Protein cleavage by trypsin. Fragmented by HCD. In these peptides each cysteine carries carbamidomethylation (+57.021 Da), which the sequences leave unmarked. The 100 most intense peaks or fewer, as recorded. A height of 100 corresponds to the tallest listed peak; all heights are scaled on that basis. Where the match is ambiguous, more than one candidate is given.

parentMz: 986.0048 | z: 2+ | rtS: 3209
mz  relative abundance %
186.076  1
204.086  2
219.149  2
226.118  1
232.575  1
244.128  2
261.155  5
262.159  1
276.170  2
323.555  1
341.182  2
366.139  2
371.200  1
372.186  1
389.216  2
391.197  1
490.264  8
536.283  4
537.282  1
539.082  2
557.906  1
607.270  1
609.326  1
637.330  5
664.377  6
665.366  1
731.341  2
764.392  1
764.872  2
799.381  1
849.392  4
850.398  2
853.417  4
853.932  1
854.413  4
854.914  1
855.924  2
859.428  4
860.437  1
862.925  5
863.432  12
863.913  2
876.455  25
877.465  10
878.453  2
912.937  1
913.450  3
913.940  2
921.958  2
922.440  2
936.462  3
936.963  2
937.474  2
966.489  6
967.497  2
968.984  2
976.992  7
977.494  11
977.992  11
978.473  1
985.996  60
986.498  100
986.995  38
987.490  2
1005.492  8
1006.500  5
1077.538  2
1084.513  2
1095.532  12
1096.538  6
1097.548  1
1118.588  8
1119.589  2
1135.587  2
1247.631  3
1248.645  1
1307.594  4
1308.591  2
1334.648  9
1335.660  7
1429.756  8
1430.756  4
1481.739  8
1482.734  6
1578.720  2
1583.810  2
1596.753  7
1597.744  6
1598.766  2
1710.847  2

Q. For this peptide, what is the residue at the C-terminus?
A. Lysine, i.e. K.

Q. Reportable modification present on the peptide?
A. Modifications to report: none.

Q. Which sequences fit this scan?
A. {"VFKDFSELEPDKFQNK": 0.99}

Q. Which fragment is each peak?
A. 219.149 = a2 | 244.128 = y2-NH3 | 261.155 = y2 | 262.159 = y2 iso1 | 276.170 = FK internal | 341.182 = PDK internal | 371.200 = y3-H2O | 372.186 = y3-NH3 | 389.216 = y3 | 391.197 = FKD internal | 490.264 = b4 | 536.283 = y4 | 537.282 = y4 iso1 | 637.330 = b5 | 664.377 = y5 | 853.417 = b7 | 853.932 = y14-H2O^2 | 854.413 = b7 iso1 | 855.924 = b14^2 | 859.428 = y7-NH3 | 860.437 = y7-NH3 iso1 | 862.925 = y14^2 | 876.455 = y7 | 877.465 = y7 iso1 | 912.937 = b15^2 | 936.462 = y15^2 | 936.963 = y15^2 iso1 | 966.489 = b8 | 967.497 = b8 iso1 | 976.992 = precursor-H2O^2 | 977.494 = precursor-NH3^2 | 977.992 = precursor-NH3^2 iso1 | 985.996 = precursor^2 | 986.498 = precursor^2 iso1 | 986.995 = precursor^2 iso2 | 987.490 = precursor^2 iso3 | 1005.492 = y8 | 1006.500 = y8 iso1 | 1077.538 = b9-H2O | 1095.532 = b9 | 1096.538 = b9 iso1 | 1097.548 = b9 iso2 | 1118.588 = y9 | 1119.589 = y9 iso1 | 1247.631 = y10 | 1248.645 = y10 iso1 | 1307.594 = b11 | 1308.591 = b11 iso1 | 1334.648 = y11 | 1335.660 = y11 iso1 | 1481.739 = y12 | 1482.734 = y12 iso1 | 1578.720 = y13-H2O | 1596.753 = y13 | 1597.744 = y13 iso1 | 1710.847 = b14

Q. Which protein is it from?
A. Glycogen phosphorylase, liver form (PYGL, P06737), residues 468 to 483.

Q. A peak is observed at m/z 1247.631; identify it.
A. The peak at m/z 1247.631 belongs to y10, i.e. the last 10 residues (ELEPDKFQNK), charge 1+.

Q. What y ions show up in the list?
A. y2, y3, y4, y5, y7, y8, y9, y10, y11, y12, y13, y14 and y15.